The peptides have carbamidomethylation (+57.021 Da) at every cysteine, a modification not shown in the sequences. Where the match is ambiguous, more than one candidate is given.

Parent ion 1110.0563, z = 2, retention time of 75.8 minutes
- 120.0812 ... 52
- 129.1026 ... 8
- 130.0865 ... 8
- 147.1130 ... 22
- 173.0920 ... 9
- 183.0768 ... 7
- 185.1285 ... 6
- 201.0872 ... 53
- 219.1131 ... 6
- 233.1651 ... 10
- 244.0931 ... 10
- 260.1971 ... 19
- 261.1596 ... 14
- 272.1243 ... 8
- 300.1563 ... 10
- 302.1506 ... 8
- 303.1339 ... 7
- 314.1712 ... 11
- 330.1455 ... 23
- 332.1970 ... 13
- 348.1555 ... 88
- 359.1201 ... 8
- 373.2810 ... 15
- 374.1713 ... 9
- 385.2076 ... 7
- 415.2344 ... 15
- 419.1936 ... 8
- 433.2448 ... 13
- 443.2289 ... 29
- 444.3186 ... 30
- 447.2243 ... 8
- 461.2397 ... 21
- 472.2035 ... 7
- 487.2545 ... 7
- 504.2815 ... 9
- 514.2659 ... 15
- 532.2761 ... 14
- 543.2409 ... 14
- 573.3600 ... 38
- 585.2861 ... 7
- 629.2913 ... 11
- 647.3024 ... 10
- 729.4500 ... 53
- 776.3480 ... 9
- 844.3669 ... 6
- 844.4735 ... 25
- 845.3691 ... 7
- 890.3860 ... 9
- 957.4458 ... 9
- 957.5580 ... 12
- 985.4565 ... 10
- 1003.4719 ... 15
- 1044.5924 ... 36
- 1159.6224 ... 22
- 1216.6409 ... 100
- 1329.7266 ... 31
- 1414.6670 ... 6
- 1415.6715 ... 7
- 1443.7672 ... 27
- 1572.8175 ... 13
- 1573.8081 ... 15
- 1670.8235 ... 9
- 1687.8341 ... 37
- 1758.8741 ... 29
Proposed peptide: EAFLADENLGDSLDGVEALIK
How sure: 99%
Mods: none | Error: -1.1 ppm | Cleavages seen: 18 of 20 | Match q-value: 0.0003 | Protein: Spectrin alpha chain, non-erythrocytic 1-like (LOC116308157, A0A6P8J9G7) | Observed mass: 2218.098 Da | Cleavage: one end was not made by the enzyme | Order taken from the database: E1-A2, G15-V16
Fragment annotation:
120.0812 → immonium F
129.1026 → y1-H2O
130.0865 → y1-NH3
147.1130 → y1
173.0920 → a2
183.0768 → b2-H2O
185.1285 → internal LA
201.0872 → b2
219.1131 → internal AF
233.1651 → internal FL-CO
244.0931 → internal EN
260.1971 → y2
261.1596 → internal FL
272.1243 → internal DGV
300.1563 → internal LAD
314.1712 → internal EAL
330.1455 → b3-H2O
332.1970 → internal AFL
348.1555 → b3
359.1201 → internal DEN
373.2810 → y3
385.2076 → internal LDGV
433.2448 → a4
443.2289 → b4-H2O
444.3186 → y4
447.2243 → internal FLAD
461.2397 → b4
472.2035 → internal DENL
504.2815 → a5
514.2659 → b5-H2O
532.2761 → b5
573.3600 → y5
629.2913 → b6-H2O
647.3024 → b6
729.4500 → y7
776.3480 → b7
844.4735 → y8
890.3860 → b8
957.5580 → y9
985.4565 → b9-H2O
1003.4719 → b9
1044.5924 → y10
1159.6224 → y11
1216.6409 → y12
1329.7266 → y13
1443.7672 → y14
1572.8175 → y15
1573.8081 → y15 isotope
1670.8235 → y16-NH3
1687.8341 → y16
1758.8741 → y17

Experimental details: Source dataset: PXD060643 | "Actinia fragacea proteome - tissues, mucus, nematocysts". Sampled organism(s): Actinia fragacea. Sample details: extract: SDT buffer protein extract, trypsin digest. Enzyme used for proteolysis: trypsin. The peptide ions were fragmented by HCD; the mass spectrometer was Q Exactive HF.